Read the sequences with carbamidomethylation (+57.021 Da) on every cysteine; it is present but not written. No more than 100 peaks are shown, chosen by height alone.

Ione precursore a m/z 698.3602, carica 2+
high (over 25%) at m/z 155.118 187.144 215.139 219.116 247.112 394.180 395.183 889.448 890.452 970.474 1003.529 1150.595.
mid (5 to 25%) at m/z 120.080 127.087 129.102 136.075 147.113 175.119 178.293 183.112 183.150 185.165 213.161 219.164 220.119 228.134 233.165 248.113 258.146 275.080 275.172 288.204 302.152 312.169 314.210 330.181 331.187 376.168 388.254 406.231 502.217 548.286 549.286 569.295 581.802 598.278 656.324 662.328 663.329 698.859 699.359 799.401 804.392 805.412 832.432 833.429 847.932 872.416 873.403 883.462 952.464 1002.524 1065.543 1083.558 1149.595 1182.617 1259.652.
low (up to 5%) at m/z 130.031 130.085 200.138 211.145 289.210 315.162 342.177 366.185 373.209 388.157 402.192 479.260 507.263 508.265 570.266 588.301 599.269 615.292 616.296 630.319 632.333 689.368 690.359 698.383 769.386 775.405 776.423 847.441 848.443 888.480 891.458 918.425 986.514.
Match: M(+15.99)VFIGGINCLQK, 0.99
Modifications: oxidation on M1; Elemental formula: C61H102N16O17S2; Precursor mass error: +0.6 ppm; Matched intensity: 46%
Fragment annotation: 120.08 is imm F, 129.10 is y1-H2O, 130.09 is y1-NH3, 147.11 is y1, 183.11 is b2-CH4SO, 219.12 is a2, 220.12 is a2 M+1, 228.13 is IGG internal, 247.11 is b2, 248.11 is b2 M+1, 258.15 is y2-NH3, 275.17 is y2, 330.18 is b3-CH4SO, 331.19 is b3-CH4SO M+1, 342.18 is GGIN internal, 366.19 is a3, 376.17 is b3-H2O, 388.25 is y3, 394.18 is b3, 395.18 is b3 M+1, 507.26 is b4, 548.29 is y4, 549.29 is y4 M+1, 662.33 is y5, 663.33 is y5 M+1, 775.41 is y6, 832.43 is y7, 872.42 is y8-NH3, 889.45 is y8, 1002.52 is y9, 1149.60 is y10

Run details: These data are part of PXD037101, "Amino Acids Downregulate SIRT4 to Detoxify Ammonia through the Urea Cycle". The sample originates from Mus musculus. The study asks how amino acids regulate ammonia removal and shows that SIRT4 removes lysine carbamylation from ornithine transcarbamylase (OTC K307) to inactivate it. These two runs are carbamyl-lysine-enriched peptide analyses of mouse liver, used to screen for carbamylated proteins. Experimental condition: material: liver; extract: carbamyl-lysine peptide immunoenrichment. Protease: trypsin. Run on Orbitrap Fusion Lumos, fragmented with HCD.